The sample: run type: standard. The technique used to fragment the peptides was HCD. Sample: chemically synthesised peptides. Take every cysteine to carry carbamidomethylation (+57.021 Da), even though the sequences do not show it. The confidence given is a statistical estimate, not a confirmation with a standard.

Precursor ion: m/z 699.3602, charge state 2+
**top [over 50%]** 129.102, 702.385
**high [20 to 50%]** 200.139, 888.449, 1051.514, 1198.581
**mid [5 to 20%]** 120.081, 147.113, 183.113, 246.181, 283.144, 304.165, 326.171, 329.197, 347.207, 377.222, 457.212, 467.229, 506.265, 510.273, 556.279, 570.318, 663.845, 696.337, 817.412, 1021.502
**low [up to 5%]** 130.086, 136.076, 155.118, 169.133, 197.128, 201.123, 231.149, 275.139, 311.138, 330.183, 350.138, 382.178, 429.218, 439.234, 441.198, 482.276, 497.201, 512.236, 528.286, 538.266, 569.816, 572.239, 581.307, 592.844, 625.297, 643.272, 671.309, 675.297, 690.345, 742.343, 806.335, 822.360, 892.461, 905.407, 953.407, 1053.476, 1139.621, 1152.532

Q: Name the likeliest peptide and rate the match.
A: AKFYADPVEMVK
Confidence: 0.99

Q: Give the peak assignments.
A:
120.081: Imm-F
129.102: y1-H2O
130.086: y1-NH3
136.076: Imm-Y
147.113: y1
169.133: int(PV-CO)
183.113: b2-NH3
197.128: int(PV)
200.139: b2
246.181: y2
283.144: int(FY-CO)
311.138: int(FY)
326.171: int(PVE)
329.197: b3-H2O
330.183: b3-NH3
347.207: b3
377.222: y3
382.178: int(FYA)
439.234: int(KFY)
441.198: int(DPVE)
457.212: int(PVEM)
482.276: a4
497.201: int(FYAD)
506.265: y4
510.273: b4
556.279: int(PVEMV)
581.307: b5
663.845: y11++
696.337: b6
702.385: y6
817.412: y7
888.449: y8
892.461: b8
1021.502: b9
1051.514: y9
1152.532: b10
1198.581: y10

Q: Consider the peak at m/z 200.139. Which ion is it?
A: The ion at m/z 200.139 is b2, corresponding to the first 2 residues (AK), charge 1+.

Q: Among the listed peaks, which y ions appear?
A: y1, y2, y3, y4, y6, y7, y8, y9, y10 and y11.